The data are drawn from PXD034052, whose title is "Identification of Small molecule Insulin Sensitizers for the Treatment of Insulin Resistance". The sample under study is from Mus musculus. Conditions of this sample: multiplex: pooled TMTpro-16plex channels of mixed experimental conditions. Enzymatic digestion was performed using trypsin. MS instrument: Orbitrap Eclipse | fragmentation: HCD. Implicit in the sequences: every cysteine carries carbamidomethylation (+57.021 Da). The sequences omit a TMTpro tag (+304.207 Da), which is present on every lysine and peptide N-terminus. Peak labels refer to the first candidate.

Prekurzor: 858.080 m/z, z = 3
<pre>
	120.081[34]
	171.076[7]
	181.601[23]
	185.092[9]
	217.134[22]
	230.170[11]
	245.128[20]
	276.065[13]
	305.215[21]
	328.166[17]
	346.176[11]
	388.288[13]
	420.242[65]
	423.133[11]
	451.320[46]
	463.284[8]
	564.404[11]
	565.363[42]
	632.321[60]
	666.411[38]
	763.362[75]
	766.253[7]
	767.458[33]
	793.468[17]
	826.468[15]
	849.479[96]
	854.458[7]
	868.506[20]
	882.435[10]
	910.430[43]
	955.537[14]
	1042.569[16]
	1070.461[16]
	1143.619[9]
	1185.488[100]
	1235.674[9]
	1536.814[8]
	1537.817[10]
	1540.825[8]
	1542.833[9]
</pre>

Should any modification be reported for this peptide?
The answer is no.

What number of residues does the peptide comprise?
Peptide length = 17 residues.

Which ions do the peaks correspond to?
- 451.320: y1 +K
- 565.363: y2 +N
- 666.411: y3 +T
- 767.458: y4 +T
- 868.506: y5 +T
- 955.537: y6 +S
- 1042.569: y7 +S
- 1143.619: y8 +T
- 420.242: b1 +D
- 632.321: b3 +PD
- 763.362: b4 +M
- 910.430: b5 +F
- 1070.461: b6 +C
- 1185.488: b7 +D
- 882.435: a5
- 217.134: int(PF-28)
- 245.128: int(PF)
- 276.065: int(CD)
- 328.166: int(PFT-18)
- 346.176: int(PFT)
- 423.133: int(FCD)
- 766.253: int(PDMFCD)
- 120.081: F immonium
- 305.215: tag ion

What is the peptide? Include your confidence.
DPDMFCDPFTSSTTTNK (firm, 99%)

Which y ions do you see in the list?
y1, y2, y3, y4, y5, y6, y7 and y8.

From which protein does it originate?
Epidermal growth factor receptor substrate 15 (Eps15, P42567), residues 821 to 837.